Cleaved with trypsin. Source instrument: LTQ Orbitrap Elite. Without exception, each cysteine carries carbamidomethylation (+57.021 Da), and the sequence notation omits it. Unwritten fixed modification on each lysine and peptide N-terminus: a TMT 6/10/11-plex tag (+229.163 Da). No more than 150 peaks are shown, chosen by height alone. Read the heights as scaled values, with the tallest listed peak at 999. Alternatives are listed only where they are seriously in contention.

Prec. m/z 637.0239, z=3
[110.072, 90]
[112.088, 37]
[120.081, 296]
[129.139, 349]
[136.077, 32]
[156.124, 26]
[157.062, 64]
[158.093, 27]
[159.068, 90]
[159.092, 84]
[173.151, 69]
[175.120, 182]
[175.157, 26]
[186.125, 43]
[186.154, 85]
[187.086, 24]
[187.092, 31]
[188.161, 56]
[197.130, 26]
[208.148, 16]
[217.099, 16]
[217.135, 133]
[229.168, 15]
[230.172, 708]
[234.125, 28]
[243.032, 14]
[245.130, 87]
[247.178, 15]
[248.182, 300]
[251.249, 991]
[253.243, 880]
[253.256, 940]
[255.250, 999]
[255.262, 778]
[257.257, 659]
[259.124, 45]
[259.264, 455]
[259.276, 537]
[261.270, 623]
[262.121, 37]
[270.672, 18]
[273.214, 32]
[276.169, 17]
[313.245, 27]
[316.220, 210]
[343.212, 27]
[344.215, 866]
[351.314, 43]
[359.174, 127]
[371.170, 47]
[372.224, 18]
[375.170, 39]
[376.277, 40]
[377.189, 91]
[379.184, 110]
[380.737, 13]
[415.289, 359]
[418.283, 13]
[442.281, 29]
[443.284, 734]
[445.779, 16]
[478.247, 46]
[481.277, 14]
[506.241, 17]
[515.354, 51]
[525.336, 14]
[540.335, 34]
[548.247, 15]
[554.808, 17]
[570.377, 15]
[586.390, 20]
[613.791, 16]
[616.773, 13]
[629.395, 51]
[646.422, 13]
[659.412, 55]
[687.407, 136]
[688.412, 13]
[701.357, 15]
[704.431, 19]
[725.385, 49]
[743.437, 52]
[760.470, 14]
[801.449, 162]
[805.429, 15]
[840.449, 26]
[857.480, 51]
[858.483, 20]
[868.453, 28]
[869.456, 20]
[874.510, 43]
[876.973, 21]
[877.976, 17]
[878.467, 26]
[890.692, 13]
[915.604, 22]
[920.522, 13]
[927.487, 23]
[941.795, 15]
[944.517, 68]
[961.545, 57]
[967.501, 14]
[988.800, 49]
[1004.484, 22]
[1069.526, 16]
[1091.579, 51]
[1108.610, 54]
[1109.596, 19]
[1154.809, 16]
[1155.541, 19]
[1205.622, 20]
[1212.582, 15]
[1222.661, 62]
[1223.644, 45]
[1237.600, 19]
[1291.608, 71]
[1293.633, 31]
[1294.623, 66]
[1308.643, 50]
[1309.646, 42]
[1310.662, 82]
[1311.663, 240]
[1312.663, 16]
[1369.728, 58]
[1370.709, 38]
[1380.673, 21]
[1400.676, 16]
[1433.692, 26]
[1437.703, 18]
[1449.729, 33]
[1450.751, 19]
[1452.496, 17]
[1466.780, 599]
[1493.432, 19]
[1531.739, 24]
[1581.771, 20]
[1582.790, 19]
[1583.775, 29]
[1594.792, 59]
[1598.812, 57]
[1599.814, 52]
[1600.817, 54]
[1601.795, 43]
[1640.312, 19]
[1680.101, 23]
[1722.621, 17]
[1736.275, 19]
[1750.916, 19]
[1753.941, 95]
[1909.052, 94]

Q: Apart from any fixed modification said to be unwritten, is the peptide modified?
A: No reportable modification.

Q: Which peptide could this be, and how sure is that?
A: {"NVPFNFSNNNKR": "99%"}

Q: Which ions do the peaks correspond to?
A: y1 at 175.120; y3 at 646.422; y4 at 760.470; y4^2+ at 380.737; y5 at 874.510; y6 at 961.545; y6^2+ at 481.277; y7 at 1108.610; y7^2+ at 554.808; y8 at 1222.661; y9 at 1369.728; y10 at 1466.780; b1 at 344.215; b2 at 443.284; b3 at 540.335; b4 at 687.407; b5 at 801.449; y1-NH3 at 158.093; y2-NH3 at 515.354; y3-NH3 at 629.395; y4-NH3 at 743.437; y4-NH3^2+ at 372.224; y5-NH3 at 857.480; y6-NH3 at 944.517; y7-NH3 at 1091.579; y8-NH3 at 1205.622; y10-NH3^2+ at 725.385; a1 at 316.220; a2 at 415.289; a4 at 659.412; precursor at 1909.052; PFN internal at 359.174; PFNF internal at 506.241; Imm-R-NH3 at 112.088; Imm-F at 120.081; whole tag at 230.172; reporter at 129.139; b4 isotope at 688.412; y5-NH3 isotope at 858.483